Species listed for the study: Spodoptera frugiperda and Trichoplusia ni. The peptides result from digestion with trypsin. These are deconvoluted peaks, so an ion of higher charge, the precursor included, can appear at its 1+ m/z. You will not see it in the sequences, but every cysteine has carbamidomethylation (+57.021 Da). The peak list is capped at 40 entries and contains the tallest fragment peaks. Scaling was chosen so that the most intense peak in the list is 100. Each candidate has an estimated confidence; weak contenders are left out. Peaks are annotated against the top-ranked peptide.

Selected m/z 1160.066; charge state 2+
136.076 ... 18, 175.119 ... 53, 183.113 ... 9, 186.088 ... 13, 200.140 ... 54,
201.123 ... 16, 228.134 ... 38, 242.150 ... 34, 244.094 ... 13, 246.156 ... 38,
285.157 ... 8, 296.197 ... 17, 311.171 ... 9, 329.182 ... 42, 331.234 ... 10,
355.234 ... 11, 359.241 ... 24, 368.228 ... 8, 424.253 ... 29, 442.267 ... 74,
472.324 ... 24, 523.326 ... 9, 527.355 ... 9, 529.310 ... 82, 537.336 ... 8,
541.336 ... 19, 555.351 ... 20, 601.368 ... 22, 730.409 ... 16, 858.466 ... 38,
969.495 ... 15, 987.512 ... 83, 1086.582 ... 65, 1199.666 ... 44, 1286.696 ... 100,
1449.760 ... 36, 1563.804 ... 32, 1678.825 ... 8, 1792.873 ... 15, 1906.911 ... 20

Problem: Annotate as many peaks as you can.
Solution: 136.076 = imm Y | 175.119 = y1 | 183.113 = int(SL-18) | 186.088 = int(GQ) | 200.140 = a2 | 201.123 = int(SL) | 228.134 = b2 | 246.156 = y2 | 285.157 = b3 | 359.241 = y3 | 472.324 = y4 | 601.368 = y5 | 730.409 = y6 | 858.466 = y7 | 969.495 = y8-18 | 987.512 = y8 | 1086.582 = y9 | 1199.666 = y10 | 1286.696 = y11 | 1449.760 = y12 | 1563.804 = y13 | 1678.825 = y14 | 1792.873 = y15 | 1906.911 = y16

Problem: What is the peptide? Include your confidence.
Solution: NIGQNNDNYSLVEQEELIAR
Confidence in the match: very high
Other candidates: none

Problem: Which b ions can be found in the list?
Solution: b2 and b3.